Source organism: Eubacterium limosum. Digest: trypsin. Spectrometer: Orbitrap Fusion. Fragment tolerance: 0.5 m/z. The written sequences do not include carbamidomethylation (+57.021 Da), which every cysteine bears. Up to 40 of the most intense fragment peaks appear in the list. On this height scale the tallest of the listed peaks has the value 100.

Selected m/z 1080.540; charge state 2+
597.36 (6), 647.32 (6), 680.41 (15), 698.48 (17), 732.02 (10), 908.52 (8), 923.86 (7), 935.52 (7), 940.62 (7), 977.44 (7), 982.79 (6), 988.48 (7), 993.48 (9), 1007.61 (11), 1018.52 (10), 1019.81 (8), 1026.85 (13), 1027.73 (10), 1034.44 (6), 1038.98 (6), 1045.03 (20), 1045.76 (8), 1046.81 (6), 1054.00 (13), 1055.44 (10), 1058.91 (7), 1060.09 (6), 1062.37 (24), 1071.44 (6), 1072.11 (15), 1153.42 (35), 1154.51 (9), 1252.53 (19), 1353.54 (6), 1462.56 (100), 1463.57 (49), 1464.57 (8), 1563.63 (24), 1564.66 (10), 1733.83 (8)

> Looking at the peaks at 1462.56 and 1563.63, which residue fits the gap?
Measured gap 101.07 versus residue mass 101.05: a match to threonine (T).

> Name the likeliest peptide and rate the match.
ALELGLTPIVCCGETLEER, very high, 99%

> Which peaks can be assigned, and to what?
- y5, 647.32
- y8, 993.48
- y9, 1153.42
- y10, 1252.53
- y12, 1462.56
- y12++, 732.02
- y13, 1563.63
- y15, 1733.83
- y16++, 923.86
- y17++, 988.48
- y18++, 1045.03
- b6, 597.36
- b7, 698.48
- b9, 908.52
- b10, 1007.61
- b7-H2O, 680.41
- precursor-H2O++, 1071.44
- y9 M+1, 1154.51
- y12 M+1, 1463.57
- y13 M+1, 1564.66

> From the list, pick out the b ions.
b6, b7, b9 and b10.

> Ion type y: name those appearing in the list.
y5, y8, y9, y10, y12, y13, y15, y16, y17 and y18.

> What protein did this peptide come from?
Triosephosphate isomerase (tpiA, A0ABT5UR85), residues 116 to 134; number of other genes with the same peptide: 1.